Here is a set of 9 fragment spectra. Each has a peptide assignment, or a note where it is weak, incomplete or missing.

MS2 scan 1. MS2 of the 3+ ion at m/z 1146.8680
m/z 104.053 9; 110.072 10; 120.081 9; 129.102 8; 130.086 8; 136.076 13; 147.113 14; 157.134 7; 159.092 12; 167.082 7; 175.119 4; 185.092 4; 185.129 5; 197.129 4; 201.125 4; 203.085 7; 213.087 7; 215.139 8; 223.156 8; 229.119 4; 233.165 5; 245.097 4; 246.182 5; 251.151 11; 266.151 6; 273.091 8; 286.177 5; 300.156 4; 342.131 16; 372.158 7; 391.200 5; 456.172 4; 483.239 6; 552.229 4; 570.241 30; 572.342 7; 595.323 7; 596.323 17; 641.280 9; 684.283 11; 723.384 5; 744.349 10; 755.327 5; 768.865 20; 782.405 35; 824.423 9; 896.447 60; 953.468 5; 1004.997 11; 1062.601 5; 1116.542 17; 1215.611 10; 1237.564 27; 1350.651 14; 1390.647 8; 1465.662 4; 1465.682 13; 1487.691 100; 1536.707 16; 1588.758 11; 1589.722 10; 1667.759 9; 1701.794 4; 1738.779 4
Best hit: unknown

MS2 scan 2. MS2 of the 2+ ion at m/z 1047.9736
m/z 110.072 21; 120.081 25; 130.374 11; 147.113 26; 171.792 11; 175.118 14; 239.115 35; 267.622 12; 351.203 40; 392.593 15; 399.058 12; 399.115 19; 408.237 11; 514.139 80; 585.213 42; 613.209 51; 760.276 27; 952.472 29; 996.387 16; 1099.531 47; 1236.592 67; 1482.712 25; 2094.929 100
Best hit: EN[-17.0265]GDDVFVHFSAIQSDGFK, 70%
Ions assigned: 2094.929 prec, 514.139 b5, 1236.592 y11, 613.209 b6, 1099.531 y10, 585.213 a6, 351.203 y3, 952.472 y9, 760.276 b7, 147.113 y1, 120.081 imm F, 1482.712 y13, 110.072 imm H, 399.115 b4, 996.387 b9

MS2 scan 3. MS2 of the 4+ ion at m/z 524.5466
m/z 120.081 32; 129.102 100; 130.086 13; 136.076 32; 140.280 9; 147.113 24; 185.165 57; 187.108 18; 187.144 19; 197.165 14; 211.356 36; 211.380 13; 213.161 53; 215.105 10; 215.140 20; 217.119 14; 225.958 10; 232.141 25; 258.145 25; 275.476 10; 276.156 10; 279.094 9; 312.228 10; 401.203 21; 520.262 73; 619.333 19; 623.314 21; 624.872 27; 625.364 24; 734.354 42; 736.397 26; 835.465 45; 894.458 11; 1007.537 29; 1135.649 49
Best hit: KIDISPPRVELLDVTE[+14.0157]EK, 40%
Ions assigned: 129.102 y1-H2O, 520.262 y4, 1135.649 b10, 734.354 y6, 624.872 b11 2+, 258.145 y2-H2O, 147.113 y1, 401.203 y3-H2O, 619.333 y5, 130.086 y1-NH3, 276.156 y2

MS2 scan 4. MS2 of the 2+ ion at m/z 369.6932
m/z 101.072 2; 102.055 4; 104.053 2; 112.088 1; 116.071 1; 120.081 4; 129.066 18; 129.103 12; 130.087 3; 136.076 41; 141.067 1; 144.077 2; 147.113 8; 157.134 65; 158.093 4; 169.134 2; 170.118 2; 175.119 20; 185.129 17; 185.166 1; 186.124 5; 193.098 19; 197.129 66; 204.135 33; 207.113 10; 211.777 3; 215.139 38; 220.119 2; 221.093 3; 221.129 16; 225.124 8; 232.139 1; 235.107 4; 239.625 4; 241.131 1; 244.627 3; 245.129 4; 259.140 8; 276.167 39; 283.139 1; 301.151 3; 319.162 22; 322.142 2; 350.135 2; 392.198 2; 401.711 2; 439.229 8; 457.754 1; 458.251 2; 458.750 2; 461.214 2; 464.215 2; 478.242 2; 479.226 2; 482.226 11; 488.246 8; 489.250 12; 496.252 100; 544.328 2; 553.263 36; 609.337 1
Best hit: ALAYDGK isolated at M+1, 90%
Molecular formula: C33H52N8O11
Protein's organism: Bacillus subtilis
Order taken from the database: A1-L2
Ions assigned: 157.134 a2, 136.076 imm Y, 553.263 y5, 204.135 y2, 319.162 y3, 185.129 b2, 129.103 y1-H2O, 482.226 y4, 147.113 y1, 186.124 y2-H2O, 130.087 y1-NH3, 301.151 y3-H2O, 350.135 AYD internal, 464.215 y4-H2O

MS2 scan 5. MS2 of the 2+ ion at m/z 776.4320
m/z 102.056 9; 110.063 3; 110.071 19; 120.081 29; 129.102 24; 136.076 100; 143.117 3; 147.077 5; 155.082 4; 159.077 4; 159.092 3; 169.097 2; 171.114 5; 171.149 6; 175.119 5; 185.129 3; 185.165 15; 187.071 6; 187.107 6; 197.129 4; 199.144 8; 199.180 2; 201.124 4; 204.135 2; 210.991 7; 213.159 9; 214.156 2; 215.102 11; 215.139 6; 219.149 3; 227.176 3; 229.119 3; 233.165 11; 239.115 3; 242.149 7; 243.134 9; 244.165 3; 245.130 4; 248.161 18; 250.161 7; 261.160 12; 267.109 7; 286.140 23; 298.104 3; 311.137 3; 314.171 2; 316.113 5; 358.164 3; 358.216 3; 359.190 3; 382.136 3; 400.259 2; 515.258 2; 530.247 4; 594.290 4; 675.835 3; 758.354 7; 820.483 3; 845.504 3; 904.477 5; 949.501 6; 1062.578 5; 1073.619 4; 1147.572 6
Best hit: unknown

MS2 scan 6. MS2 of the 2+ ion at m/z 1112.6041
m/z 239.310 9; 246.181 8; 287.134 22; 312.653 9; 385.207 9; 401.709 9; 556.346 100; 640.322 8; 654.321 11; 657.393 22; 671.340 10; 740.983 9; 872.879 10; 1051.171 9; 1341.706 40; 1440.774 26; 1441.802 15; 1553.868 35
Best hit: TANIGDVIVC[+71.0371]TVKQ[-17.0265]ATPGGVVK, 35%
Ions assigned: 556.346 y6, 1341.706 y13, 1553.868 y15, 1440.774 y14, 287.134 b3, 657.393 y7, 671.340 b7, 385.207 IGDV internal, 246.181 y2

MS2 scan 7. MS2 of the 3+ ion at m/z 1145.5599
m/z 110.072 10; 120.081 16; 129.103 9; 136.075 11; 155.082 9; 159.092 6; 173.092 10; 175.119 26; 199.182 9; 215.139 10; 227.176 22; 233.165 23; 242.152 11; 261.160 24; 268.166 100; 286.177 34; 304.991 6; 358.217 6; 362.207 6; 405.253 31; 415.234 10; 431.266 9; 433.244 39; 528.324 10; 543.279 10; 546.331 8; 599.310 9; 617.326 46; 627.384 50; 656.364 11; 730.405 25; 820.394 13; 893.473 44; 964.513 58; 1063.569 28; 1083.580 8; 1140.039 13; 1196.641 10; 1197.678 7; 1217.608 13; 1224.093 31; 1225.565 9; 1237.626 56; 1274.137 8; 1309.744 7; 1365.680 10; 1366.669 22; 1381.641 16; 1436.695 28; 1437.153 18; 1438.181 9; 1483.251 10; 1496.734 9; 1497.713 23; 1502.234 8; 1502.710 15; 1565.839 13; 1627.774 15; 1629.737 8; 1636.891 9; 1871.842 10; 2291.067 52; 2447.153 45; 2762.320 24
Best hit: ATLFIQSEVPAHAQAGWMMQC[+71.0371]VAYIGELE[+14.0157]R, 35%
Ions assigned: 268.166 b3-H2O, 964.513 y8, 1237.626 y10, 617.326 y5, 893.473 y7, 433.244 b4, 286.177 b3, 405.253 a4, 1063.569 y9, 175.119 y1, 730.405 y6, 261.160 LF internal, 233.165 LF-CO internal, 120.081 imm F, 1502.710 b27 2+, 1627.774 y13, 136.075 imm Y, 242.152 IQ internal, 1365.680 y11, 110.072 imm H, 173.092 b2, 415.234 b4-H2O, 215.139 TL internal, 528.324 b5-H2O, 543.279 y4-NH3, 431.266 y3, 1496.734 y12, 1438.181 b26 2+, 155.082 b2-H2O, 599.310 y5-H2O, 546.331 b5, 159.092 imm W, 362.207 TLF internal

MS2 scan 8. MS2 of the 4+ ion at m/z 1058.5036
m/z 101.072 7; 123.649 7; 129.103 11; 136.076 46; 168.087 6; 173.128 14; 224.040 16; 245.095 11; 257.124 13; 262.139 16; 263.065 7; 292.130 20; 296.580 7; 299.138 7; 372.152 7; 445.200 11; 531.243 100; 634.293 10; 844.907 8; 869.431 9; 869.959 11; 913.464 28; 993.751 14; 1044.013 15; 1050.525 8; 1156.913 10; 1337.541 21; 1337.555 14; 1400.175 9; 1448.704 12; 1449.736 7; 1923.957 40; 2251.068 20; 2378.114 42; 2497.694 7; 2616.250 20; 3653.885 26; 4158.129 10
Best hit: STNSMINTGSAASIVYQQGAYYAN[+0.9840]GEFIQIHPTAIPGDDK, 75%
Ions assigned: 531.243 y5, 136.076 imm Y, 2378.114 y22, 1923.957 y18, 913.464 y9, 2616.250 y24-H2O, 292.130 YQ internal, 262.139 y2, 1044.013 y19 2+, 257.124 y5-H2O 2+, 1448.704 y26 2+, 129.103 y1-H2O, 634.293 b6, 869.431 y16 2+, 1050.525 y10, 101.072 imm Q, 372.152 b4-H2O

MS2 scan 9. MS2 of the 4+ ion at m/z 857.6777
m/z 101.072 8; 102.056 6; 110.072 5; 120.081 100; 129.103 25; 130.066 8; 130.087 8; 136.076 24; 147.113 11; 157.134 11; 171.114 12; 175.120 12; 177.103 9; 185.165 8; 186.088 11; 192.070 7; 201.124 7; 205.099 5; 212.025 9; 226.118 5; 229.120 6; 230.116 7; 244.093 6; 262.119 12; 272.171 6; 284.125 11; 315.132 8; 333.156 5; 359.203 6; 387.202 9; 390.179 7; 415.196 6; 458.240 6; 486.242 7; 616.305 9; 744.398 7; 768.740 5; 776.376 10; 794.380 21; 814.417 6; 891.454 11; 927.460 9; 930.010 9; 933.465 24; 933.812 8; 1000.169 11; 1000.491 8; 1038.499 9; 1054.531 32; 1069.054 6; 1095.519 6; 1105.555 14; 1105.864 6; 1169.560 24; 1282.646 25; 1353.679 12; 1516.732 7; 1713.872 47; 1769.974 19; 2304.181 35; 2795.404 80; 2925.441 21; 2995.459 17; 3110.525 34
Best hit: LGFNAEPVRLGQVN[+0.9840]GETQYALDYFKQESPR, 55%; alternatively LGFN[+0.9840]AEPVRLGQVNGETQYALDYFKQESPR, 35%
The site of the modification is ambiguous.
Protein's organism: Bacillus subtilis
Ions assigned for the leading candidate: 120.081 imm F, 3110.525 y27, 1054.531 y8, 1282.646 y10, 136.076 imm Y, 1169.560 y9, 2925.441 y25, 262.119 FN internal, 171.114 b2, 1353.679 y11, 175.120 y1, 186.088 NA internal, 177.103 GF-CO internal, 616.305 y5, 315.132 NAE internal, 101.072 imm Q, 390.179 GFNA internal, 230.116 TQ internal, 201.124 LD-CO internal, 744.398 y6, 1516.732 y12, 359.203 y3, 102.056 imm E, 415.196 b4-NH3, 229.120 LD internal, 272.171 y2, 333.156 FNA internal, 205.099 GF internal

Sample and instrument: The sample material stems from Bacillus subtilis subsp. subtilis str. 168. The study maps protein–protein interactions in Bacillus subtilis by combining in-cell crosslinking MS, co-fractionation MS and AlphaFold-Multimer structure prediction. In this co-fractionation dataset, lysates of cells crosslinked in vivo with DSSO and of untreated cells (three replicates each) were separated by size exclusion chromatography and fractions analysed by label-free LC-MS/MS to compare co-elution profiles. Cleaved with trypsin. Instrument for these spectra: Q Exactive.